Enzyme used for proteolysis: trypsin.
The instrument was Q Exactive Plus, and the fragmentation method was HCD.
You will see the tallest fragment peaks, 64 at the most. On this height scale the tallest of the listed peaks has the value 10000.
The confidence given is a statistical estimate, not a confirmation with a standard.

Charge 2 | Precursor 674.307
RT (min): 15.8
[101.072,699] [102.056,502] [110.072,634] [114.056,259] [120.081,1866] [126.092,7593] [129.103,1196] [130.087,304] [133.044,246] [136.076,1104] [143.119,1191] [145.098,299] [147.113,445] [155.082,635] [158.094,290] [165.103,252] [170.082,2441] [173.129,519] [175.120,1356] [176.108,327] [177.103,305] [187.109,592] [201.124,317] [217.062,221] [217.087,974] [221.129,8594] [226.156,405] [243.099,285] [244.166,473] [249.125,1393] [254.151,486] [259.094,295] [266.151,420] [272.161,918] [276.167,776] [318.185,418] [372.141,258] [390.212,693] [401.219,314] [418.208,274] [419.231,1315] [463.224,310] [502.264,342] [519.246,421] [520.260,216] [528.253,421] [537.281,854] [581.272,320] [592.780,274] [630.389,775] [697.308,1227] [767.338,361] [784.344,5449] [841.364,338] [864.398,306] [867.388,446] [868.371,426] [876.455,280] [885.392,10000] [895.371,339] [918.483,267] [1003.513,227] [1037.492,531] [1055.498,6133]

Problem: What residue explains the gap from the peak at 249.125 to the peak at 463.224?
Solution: It works out to 214.099, which fits lysine (K) with malonylation (residue mass 214.095).

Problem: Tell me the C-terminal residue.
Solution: That is arginine (R).

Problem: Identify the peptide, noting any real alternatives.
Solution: TFK(+86.00)TSC(+57.02)FNTR
Probability correct: 0.99

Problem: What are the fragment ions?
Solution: imm. F 120.081, imm. C(cam) 133.044, y1-NH3 158.094, y1 175.120, a2 221.129, b2 249.125, y2 276.167, y3 390.212, b3 463.224, y4 537.281, y5 697.308, y6 784.344, y7-H2O 867.388, y7-NH3 868.371, y7 885.392